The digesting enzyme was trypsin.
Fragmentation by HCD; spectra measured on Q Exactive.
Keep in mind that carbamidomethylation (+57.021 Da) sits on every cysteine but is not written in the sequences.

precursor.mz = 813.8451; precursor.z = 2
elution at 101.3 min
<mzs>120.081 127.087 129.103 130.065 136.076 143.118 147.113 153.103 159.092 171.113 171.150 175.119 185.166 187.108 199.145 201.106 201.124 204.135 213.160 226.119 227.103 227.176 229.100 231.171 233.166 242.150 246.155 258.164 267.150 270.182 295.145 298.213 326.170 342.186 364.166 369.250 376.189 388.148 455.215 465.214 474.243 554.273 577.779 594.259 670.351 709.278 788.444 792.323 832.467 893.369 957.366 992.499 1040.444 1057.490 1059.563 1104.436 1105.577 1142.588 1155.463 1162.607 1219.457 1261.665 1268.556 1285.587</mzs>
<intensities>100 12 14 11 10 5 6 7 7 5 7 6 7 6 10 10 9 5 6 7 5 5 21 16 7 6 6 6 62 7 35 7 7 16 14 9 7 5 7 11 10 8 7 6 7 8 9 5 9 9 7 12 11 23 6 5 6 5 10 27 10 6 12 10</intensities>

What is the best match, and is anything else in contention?
  FFLDFTM(ox)DETCGK [99%]

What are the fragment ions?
[(120.08, "imm(F)"), (267.15, "a2"), (295.15, "b2"), (129.10, "y1-18"), (364.17, "y3"), (1268.56, "y11-64"), (1040.44, "y9-64"), (465.21, "y4"), (1155.46, "y10-64"), (1219.46, "y10"), (893.37, "y8-64"), (709.28, "y6"), (376.19, "int FLD"), (957.37, "y8"), (594.26, "y5"), (147.11, "y1"), (187.11, "y2-17"), (204.14, "y2"), (792.32, "y7-64"), (1104.44, "y9")]

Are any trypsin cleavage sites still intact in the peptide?
None present.

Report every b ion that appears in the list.
b2.

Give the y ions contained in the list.
y1, y2, y3, y4, y5, y6, y8, y9 and y10.